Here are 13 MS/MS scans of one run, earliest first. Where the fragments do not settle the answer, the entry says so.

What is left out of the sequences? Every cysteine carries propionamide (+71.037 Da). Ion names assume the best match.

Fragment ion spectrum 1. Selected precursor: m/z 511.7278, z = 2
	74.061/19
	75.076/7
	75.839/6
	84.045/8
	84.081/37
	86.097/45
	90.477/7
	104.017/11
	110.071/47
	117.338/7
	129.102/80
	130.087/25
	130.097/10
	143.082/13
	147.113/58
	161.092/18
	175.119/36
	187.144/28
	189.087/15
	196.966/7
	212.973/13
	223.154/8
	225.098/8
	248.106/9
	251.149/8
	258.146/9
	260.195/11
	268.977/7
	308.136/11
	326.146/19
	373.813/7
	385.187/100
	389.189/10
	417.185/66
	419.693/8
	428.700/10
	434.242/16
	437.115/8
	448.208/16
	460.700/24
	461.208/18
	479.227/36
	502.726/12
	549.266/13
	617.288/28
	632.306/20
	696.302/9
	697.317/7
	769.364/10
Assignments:
- 385.19: y6-CH4SO^2
- 129.10: y1-H2O
- 417.19: y6^2
- 147.11: y1
- 110.07: H immonium
- 86.10: L/I immonium
- 84.08: K-NH3 immonium
- 479.23: precursor-CH4SO^2
- 130.09: y1-NH3
- 460.70: y7^2
- 632.31: y5-CH4SO
- 74.06: a1
- 326.15: b3
- 161.09: a2
- 434.24: y3
- 189.09: b2
- 549.27: y4
- 260.20: y2
- 308.14: b3-H2O
- 769.36: y6-CH4SO
- 428.70: y7-CH4SO^2
- 696.30: y5
- 437.12: internal M[+15.9949]DC
Peptide matches:
* TSHM[+15.9949]DCIK as its M+1 isotope	99%
Bonds covered: 7 of 7

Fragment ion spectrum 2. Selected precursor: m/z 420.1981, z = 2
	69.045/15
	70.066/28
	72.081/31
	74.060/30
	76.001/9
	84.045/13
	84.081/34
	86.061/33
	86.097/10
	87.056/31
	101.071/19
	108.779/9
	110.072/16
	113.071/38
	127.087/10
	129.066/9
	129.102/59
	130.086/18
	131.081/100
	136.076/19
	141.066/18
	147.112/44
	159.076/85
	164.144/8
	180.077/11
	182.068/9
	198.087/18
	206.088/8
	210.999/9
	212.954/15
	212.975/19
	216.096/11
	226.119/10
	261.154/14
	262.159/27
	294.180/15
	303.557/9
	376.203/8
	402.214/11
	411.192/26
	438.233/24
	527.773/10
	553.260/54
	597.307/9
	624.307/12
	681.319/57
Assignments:
- 131.08: a2
- 159.08: b2
- 129.10: y1-H2O
- 681.32: y7
- 553.26: y5
- 147.11: y1
- 84.08: K-NH3 immonium
- 74.06: T immonium
- 411.19: precursor-H2O^2
- 438.23: y4
- 101.07: internal GA-CO
- 130.09: y1-NH3
- 141.07: b2-H2O
- 198.09: b3-H2O
- 294.18: y2
- 216.10: b3
- 129.07: internal GA
Peptide matches:
* GTGAN[+0.9840]GSFK	99%
Bonds covered: 6 of 8

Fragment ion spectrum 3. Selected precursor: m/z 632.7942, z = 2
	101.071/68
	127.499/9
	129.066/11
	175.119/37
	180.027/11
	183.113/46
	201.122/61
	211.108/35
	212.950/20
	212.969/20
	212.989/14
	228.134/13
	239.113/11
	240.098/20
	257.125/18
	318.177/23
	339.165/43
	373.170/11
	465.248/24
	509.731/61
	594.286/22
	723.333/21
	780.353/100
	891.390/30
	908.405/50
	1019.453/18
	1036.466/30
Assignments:
- 780.35: y6
- 101.07: Q immonium
- 509.73: y8-H2O^2
- 201.12: a2
- 908.41: y7
- 339.17: b3-H2O
- 175.12: y1
- 211.11: b2-H2O
- 1036.47: y8
- 891.39: y7-NH3
- 465.25: y3
- 318.18: y2
- 594.29: y4
- 723.33: y5
- 1019.45: y8-NH3
- 257.13: internal QQ
- 228.13: internal VQ
Peptide matches:
* EVQQGEEFE[+14.0157]R	90%
Bonds covered: 8 of 9

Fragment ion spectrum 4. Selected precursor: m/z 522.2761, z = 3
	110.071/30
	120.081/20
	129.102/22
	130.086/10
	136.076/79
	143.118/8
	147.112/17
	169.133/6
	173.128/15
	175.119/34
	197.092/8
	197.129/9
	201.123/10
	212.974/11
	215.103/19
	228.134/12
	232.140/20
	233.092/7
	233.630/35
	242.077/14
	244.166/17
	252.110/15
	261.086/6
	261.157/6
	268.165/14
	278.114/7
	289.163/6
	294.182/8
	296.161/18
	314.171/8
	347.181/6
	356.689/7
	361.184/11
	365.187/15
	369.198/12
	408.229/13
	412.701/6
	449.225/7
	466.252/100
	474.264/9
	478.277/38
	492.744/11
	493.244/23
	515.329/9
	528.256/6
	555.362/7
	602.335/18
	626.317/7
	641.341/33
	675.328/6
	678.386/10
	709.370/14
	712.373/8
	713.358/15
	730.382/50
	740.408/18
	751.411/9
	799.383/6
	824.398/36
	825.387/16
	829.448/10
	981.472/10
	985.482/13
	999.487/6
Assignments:
- 466.25: y4
- 136.08: Y immonium
- 478.28: b4
- 824.40: y8
- 233.63: y4^2
- 175.12: y1
- 641.34: b5
- 110.07: H immonium
- 215.10: internal VN[+0.9840]
- 740.41: b6
- 252.11: b2
- 365.19: b3
- 709.37: y7
- 369.20: y3
- 228.13: internal NI
- 981.47: b9-H2O
- 197.13: internal VP
- 449.23: y4-NH3
- 412.70: y8^2
- 347.18: b3-H2O
- 169.13: internal VP-CO
- 999.49: b9
Peptide matches:
* HNIIYVN[+0.9840]GSVPGHR as its M+1 isotope	90%
Bonds covered: 10 of 13

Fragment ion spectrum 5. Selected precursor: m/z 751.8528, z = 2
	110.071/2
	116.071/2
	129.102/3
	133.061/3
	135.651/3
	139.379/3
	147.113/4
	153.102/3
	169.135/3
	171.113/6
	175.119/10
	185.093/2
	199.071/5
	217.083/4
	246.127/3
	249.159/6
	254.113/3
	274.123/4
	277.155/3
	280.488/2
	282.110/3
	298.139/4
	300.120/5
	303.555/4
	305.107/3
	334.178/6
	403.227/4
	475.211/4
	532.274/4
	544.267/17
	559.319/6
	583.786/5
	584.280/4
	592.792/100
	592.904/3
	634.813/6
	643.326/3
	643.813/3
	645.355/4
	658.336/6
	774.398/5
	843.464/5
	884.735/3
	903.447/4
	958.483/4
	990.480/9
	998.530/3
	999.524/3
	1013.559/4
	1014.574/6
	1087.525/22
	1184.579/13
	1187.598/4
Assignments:
- 592.79: y10^2
- 1087.53: y9
- 544.27: y9^2
- 1184.58: y10
- 175.12: y1
- 990.48: y8
- 634.81: y11-NH3^2
- 199.07: b2-H2O
- 774.40: y6
- 583.79: y10-H2O^2
- 300.12: b3-H2O
- 532.27: y4
- 403.23: y3
- 584.28: y10-NH3^2
- 645.36: y5
- 217.08: b2
- 903.45: y7
- 643.33: y11^2
- 185.09: internal PS
Peptide matches:
* ESTPPSEELELDR as its M+1 isotope	99%
Bonds covered: 10 of 12

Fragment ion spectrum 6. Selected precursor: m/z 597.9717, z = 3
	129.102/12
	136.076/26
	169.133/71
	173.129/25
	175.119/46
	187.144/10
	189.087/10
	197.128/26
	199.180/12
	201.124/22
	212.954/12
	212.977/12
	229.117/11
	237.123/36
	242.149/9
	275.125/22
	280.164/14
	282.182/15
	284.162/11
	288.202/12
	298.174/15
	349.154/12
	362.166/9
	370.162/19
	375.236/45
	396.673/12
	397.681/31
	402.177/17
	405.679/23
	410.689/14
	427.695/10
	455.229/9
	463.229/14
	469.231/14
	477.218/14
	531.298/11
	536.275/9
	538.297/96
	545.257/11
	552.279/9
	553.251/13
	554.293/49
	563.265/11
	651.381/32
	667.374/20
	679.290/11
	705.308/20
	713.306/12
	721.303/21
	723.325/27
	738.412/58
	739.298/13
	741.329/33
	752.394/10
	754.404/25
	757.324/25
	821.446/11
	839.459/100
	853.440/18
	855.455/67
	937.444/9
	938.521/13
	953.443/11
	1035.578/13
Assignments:
- 839.46: y7
- 538.30: y4
- 738.41: y6
- 175.12: y1
- 375.24: y3
- 237.12: a2
- 651.38: y5
- 136.08: Y immonium
- 757.32: b6
- 370.16: b6-H2O^2
- 402.18: b3
- 298.17: internal TPV
- 280.16: internal TPV-H2O
- 1035.58: y9
- 938.52: y8
- 288.20: y2
- 821.45: y7-H2O
- 953.44: b8
- 427.70: b7^2
Peptide matches:
* TYHH[+15.9949]TTPVTSLYSLR	50%
* TYHHTTP[+15.9949]VTSLYSLR	20%
* none of these	30%
Same sequence; the site is what is uncertain.

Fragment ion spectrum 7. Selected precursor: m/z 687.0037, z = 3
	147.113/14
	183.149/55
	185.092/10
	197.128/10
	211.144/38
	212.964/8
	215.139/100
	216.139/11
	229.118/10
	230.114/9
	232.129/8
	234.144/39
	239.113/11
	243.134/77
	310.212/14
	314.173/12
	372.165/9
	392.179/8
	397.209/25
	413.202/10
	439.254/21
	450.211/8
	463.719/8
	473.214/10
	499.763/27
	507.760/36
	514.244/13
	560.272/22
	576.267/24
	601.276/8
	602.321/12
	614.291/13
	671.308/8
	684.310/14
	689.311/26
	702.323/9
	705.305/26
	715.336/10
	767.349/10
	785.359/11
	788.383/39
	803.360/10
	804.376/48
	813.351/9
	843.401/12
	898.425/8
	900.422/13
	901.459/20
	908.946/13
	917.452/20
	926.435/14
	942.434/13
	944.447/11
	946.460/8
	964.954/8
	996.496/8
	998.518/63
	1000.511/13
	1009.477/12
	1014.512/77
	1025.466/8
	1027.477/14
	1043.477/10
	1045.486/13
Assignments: none
Peptide matches: unassigned

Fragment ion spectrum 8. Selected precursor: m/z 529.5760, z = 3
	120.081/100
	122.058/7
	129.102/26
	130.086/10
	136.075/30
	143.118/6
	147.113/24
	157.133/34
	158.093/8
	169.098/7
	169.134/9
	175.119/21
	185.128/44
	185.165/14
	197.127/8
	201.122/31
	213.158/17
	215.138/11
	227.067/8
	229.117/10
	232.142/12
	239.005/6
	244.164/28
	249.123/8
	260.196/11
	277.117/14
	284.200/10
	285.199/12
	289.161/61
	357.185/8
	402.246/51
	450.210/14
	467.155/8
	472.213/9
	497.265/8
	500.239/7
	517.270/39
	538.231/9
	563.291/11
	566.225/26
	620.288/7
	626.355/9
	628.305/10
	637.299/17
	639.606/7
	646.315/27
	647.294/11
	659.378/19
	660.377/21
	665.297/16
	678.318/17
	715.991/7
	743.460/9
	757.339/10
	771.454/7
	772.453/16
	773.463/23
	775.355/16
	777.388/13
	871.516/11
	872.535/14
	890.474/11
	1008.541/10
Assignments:
- 120.08: F immonium
- 289.16: y3
- 402.25: y4
- 517.27: y5
- 201.12: b2
- 646.32: y6
- 566.23: b4
- 175.12: y1
- 637.30: a5
- 665.30: b5
- 775.36: y7
- 277.12: internal FE
- 232.14: y2
- 647.29: b5-H2O
- 628.31: y6-H2O
- 757.34: y7-H2O
- 229.12: internal DI
- 538.23: a4
- 158.09: y1-NH3
- 467.16: internal TM[+15.9949]W[+31.9898]
- 249.12: internal FE-CO
- 500.24: y5-NH3
- 620.29: y10^2
Peptide matches:
* VTM[+15.9949]W[+31.9898]VFEEDIGGR	90%
Bonds covered: 11 of 12

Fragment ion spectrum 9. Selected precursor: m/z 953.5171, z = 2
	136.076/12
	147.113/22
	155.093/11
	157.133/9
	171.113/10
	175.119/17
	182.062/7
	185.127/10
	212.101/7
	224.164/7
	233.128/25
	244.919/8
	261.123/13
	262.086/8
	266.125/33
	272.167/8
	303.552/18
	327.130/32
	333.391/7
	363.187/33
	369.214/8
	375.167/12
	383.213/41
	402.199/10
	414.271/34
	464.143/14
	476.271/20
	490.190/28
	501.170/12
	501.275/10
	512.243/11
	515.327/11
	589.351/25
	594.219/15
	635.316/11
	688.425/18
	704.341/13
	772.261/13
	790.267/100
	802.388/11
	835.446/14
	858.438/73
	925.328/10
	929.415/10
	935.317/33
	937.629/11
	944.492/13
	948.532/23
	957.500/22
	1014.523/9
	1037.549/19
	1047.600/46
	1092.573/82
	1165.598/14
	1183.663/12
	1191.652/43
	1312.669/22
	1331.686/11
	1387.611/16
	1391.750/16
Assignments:
- 858.44: y8
- 1047.60: b9
- 414.27: y4
- 266.13: b2
- 948.53: b8
- 147.11: y1
- 957.50: y9
- 835.45: b7
- 944.49: precursor-NH3^2
- 704.34: b6-H2O
- 1183.66: y11
- 515.33: y5
- 369.21: internal TPGI
Peptide matches:
* HQQQSILLVPMDTPGIK as its M+1 isotope	99%
Bonds covered: 8 of 16

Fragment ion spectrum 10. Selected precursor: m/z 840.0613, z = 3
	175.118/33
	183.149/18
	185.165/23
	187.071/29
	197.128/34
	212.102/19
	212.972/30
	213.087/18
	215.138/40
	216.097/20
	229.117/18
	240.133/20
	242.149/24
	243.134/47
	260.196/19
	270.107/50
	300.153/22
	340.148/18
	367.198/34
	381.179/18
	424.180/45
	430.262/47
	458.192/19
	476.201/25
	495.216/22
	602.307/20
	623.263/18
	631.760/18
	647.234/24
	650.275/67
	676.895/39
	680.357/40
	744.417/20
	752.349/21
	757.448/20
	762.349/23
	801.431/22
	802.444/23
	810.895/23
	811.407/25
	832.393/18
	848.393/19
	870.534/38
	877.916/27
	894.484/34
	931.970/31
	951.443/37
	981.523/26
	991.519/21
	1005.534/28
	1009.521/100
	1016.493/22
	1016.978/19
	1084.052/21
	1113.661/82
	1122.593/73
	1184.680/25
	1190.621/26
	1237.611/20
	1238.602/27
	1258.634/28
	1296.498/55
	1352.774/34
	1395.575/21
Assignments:
- 1009.52: y9
- 1122.59: y10
- 650.28: b7
- 1296.50: b13
- 270.11: b3
- 424.18: b5
- 680.36: y6
- 367.20: y3
- 894.48: y8
- 647.23: internal PTM[+15.9949]EGD
- 242.15: internal ALG
- 1395.58: b14
- 991.52: y9-H2O
- 848.39: b9
Peptide matches:
* GPDPGPEPTM[+15.9949]EGDVLDTLEALGYK as its M+1 isotope	85%
* none of these	15%
Bonds covered: 10 of 23

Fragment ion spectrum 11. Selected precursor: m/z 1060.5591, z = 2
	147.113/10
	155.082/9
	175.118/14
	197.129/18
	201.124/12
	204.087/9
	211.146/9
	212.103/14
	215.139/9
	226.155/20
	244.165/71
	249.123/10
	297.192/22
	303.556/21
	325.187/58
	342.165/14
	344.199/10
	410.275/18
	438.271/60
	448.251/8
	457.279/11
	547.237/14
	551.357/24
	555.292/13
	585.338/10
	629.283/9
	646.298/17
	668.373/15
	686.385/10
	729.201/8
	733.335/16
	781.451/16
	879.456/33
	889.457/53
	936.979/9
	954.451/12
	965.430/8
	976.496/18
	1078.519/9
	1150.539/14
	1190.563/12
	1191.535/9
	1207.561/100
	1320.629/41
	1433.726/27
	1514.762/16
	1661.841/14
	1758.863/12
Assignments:
- 1207.56: y11
- 244.17: y2
- 438.27: internal PGGLL
- 325.19: internal PGGL
- 889.46: y8
- 1320.63: y12
- 879.46: y17^2
- 1433.73: y13
- 551.36: internal PGGLLI
- 226.16: y2-H2O
- 197.13: b2-H2O
- 976.50: y9
- 646.30: internal PGFMNV
- 781.45: b8-H2O
- 668.37: b7-H2O
- 1150.54: y10
- 547.24: internal PGFMN
- 212.10: internal PGG
- 555.29: b6-H2O
- 1758.86: b17-H2O
- 457.28: y4
- 249.12: internal TF
- 686.39: b7
- 147.11: y1
- 344.20: b3-H2O
- 215.14: b2
- 155.08: internal PG
Peptide matches:
* LTFPGGLLIGCSPGFMNVPK as its M+1 isotope	99%
Bonds covered: 11 of 19

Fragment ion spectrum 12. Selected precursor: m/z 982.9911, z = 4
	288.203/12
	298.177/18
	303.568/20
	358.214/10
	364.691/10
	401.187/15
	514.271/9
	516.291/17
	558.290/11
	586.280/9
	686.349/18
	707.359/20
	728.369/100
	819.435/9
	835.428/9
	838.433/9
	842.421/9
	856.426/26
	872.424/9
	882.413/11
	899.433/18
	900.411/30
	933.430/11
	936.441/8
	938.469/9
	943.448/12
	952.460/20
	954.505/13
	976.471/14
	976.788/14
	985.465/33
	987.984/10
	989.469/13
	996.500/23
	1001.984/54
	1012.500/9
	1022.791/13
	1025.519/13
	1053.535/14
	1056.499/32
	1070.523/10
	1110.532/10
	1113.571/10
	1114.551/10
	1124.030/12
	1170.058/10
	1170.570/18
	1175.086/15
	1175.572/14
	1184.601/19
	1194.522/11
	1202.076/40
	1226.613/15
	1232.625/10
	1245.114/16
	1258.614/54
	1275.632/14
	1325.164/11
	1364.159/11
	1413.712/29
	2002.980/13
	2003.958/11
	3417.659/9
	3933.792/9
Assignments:
- 728.37: y6
- 1258.61: b24^2
- 1001.98: b19^2
- 1202.08: b23^2
- 985.47: y8
- 1056.50: y9
- 900.41: b9
- 1413.71: y12
- 856.43: y7
- 952.46: b18^2
- 707.36: y12^2
- 686.35: internal PLFAEQ
- 516.29: y4
- 401.19: internal GVPM[+15.9949]
- 1275.63: y23-NH3^2
- 2002.98: b19
- 943.45: b18-H2O^2
- 1124.03: b21^2
- 882.41: b9-H2O
- 558.29: internal PLFAE
- 1070.52: b11
- 364.69: y6^2
- 358.21: internal PLF
- 872.42: a9
- 514.27: internal PM[+15.9949]VGL
Peptide matches:
* AFITHGGTN[+0.9840]GIYEAIYHGVPM[+15.9949]VGLPLFAEQPDNINR	75%
* none of these	25%

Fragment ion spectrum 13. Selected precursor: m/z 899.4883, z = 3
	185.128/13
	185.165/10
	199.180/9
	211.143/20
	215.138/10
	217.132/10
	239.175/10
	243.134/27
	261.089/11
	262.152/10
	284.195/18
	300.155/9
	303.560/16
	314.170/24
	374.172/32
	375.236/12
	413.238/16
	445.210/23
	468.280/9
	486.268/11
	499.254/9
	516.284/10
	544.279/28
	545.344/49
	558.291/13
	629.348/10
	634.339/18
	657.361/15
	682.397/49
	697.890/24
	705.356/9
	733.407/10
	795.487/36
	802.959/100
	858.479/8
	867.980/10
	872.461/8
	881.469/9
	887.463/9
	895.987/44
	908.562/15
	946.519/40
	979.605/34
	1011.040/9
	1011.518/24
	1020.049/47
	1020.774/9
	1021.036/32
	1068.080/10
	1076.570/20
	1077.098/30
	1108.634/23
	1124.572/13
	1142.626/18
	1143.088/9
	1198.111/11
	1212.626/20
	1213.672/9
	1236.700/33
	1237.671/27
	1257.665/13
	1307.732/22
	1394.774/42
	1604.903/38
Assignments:
- 802.96: y15^2
- 545.34: y5
- 682.40: y6
- 1020.05: y19^2
- 895.99: y17^2
- 1394.77: y13
- 946.52: y18^2
- 1604.90: y15
- 795.49: y7
- 979.61: y9
- 1236.70: y11
- 374.17: internal LEM
- 544.28: b5
- 243.13: internal LE
- 1011.52: y19-NH3^2
- 314.17: internal ALE
- 697.89: y13^2
- 445.21: internal ALEM
- 1108.63: y10
- 1307.73: y12
- 211.14: internal PI
- 284.20: b3
- 413.24: b4
- 657.36: b6
- 908.56: y8
- 185.13: internal AL
- 375.24: y3
- 261.09: internal EM
- 1198.11: y22-NH3^2
- 262.15: y2
- 215.14: internal LE-CO
- 1068.08: y20-NH3^2
- 516.28: a5
- 887.46: b8-H2O
- 1011.04: y19-H2O^2
- 858.48: y16-H2O^2
Peptide matches:
* VALEMLFTGEPISAQEALLHGLLSR as its M+1 isotope	99%
Bonds covered: 18 of 24

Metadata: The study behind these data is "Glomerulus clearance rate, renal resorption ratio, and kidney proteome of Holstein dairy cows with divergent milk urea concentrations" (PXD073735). Sample species: Bos taurus. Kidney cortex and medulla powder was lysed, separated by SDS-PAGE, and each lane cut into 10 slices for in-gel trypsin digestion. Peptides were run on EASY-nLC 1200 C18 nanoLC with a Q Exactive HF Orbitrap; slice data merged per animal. Enzyme: trypsin. Instrument = Q Exactive HF.